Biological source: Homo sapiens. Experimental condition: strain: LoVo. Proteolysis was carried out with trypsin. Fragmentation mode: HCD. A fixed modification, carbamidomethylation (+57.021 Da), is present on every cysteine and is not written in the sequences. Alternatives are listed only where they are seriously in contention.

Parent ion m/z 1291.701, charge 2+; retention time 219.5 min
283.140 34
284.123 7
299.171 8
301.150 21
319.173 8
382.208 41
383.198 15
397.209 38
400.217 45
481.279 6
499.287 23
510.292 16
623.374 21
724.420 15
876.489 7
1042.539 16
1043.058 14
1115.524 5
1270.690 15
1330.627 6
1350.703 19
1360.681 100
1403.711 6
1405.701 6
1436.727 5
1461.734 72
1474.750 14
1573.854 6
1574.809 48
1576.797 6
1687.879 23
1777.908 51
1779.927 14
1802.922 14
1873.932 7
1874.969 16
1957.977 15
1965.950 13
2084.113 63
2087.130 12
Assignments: 319.17: y3+; 1360.68: y12+; 1461.73: y13+; 1574.81: y14+; 1687.88: y15+; 1802.92: y16+; 1873.93: y17+; 2084.11: y19+; 1042.54: y19++; 301.15: b2+; 400.22: b3+; 499.29: b4+; 283.14: b2-H2O+; 284.12: b2-NH3+; 382.21: b3-H2O+; 383.20: b3-NH3+; 481.28: b4-H2O+; 397.21: int PLAD; 510.29: int PLADI; 623.37: int PLADII
Suggested sequence: [+43.0058]-EKVVPLADIITPNQFEAELLSGR
Conf.: 90%
Modified residues: carbamylation on the N-terminus | Chemical formula: C115H188N30O37 | Calculated mass: 2581.3752 Da | Backbone bonds with an ion: 10 of 22 | Source protein: Pyridoxal kinase (PDXK, O00764) | Location: 138-160 | Measured neutral mass: 2581.387 Da | Stretches of unproven order: E1-K2, P5-L6, P12-L20, S21-R23